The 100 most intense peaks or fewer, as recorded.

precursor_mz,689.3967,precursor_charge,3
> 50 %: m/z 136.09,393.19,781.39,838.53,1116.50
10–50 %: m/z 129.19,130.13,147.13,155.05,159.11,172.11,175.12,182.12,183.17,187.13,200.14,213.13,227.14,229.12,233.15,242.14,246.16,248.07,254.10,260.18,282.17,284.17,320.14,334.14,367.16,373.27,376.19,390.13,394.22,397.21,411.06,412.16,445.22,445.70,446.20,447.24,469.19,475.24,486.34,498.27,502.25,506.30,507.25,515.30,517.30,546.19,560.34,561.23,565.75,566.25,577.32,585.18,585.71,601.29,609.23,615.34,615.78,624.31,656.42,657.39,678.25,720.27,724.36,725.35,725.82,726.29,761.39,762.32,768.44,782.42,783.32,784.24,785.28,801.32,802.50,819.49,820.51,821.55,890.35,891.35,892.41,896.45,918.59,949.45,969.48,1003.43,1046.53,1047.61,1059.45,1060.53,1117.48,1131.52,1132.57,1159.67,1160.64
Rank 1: QAVSQQHQLQVYGILLLK
Confidence in the match: 99%
Close rivals: -
Modified residues: none
Elemental formula: C94H156N26O26
Precursor mass error: -0.1 ppm
Intensity explained: 28%
Backbone bonds with an ion: 12 of 17
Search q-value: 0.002
From protein: AMP-dependent synthetase and ligase (Tery_2109, Q113H9)
Residues: 522-539
Measured neutral mass: 2065.168 Da
Peak identities: 136.09 is imm Y | 147.13 is y1 | 172.11 is a2 | 200.14 is b2 | 242.14 is y2-H2O | 260.18 is y2 | 282.17 is b3-NH3 | 373.27 is y3 | 390.13 is b7++ | 486.34 is y4 | 624.31 is b11++ or b6-H2O | 656.42 is y6 | 657.39 is y6 13C | 725.35 is b13-H2O++ | 762.32 is b7-NH3 | 819.49 is y7 | 820.51 is y7 13C | 838.53 is b15-H2O++ | 890.35 is b8-NH3 | 918.59 is y8 | 969.48 is y17++ | 1046.53 is y9 | 1159.67 is y10

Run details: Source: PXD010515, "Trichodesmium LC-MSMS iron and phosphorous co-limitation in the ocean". Sample species: Trichodesmium erythraeum IMS101. Conditions of this sample: strain: IMS101. Protease used: trypsin. Mass spectrometer used: Orbitrap Fusion. Fragment tolerance: 0.5 m/z.